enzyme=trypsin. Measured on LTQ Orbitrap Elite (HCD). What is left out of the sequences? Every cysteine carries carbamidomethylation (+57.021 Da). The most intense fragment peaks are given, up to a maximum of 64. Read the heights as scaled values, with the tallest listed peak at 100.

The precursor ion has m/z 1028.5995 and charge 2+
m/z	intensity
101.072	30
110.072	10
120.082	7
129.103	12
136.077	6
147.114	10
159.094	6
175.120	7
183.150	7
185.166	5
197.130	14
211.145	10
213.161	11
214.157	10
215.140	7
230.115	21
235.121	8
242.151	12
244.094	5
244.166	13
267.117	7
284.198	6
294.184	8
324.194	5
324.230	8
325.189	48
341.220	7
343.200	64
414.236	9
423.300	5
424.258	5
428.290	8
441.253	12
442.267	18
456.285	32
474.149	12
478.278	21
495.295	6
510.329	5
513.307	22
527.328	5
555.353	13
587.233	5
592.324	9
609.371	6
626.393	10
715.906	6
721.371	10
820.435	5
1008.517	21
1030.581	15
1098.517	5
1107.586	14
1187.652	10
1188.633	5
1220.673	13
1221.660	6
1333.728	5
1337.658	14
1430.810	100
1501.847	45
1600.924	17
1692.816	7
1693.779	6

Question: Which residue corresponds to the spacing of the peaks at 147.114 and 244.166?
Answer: The separation is 97.052, consistent with proline (P) at residue mass 97.053.

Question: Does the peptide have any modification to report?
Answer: No modification to report.

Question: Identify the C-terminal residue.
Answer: Lysine, written K.

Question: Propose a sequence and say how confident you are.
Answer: {"ITQIVAPIIVSTVENPHPK": "very strong, 98%"}

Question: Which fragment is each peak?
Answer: 147.114: y1, 244.166: y2, 478.278: y4, 592.324: y5, 721.371: y6, 820.435: y7, 1008.517: y9, 1107.586: y10, 1220.673: y11, 1430.810: y13, 715.906: y13++, 1501.847: y14, 1600.924: y15, 215.140: b2, 343.200: b3, 456.285: b4, 555.353: b5, 626.393: b6, 129.103: y1-H2O, 197.130: b2-H2O, 325.189: b3-H2O, 428.290: a4, 183.150: int(PI-CO), 185.166: int(IV-CO), 211.145: int(PI), 213.161: int(IV), 214.157: int(QI-CO), 230.115: int(TQ), 235.121: int(PH), 242.151: int(QI), 244.094: int(EN), 284.198: int(IVA), 324.230: int(PII), 341.220: int(QIV), 423.300: int(PIIV), 442.267: int(TQIV), 510.329: int(PIIVS), 101.072: Q immonium, 110.072: H immonium

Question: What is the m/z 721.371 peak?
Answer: The annotation at m/z 721.371 is y6, which stands for the last 6 residues (ENPHPK), charge 1+.

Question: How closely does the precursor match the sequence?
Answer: The computed m/z is 1028.5937; the error is therefore +5.6 ppm.

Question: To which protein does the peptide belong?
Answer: Very-long-chain 3-oxoacyl-CoA reductase (CAALFM_CR06070WA, Q59V93), residues 179 to 197.

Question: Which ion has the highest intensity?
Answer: The ion y13 accounts for m/z 1430.810: the last 13 residues (PIIVSTVENPHPK), charge 1+.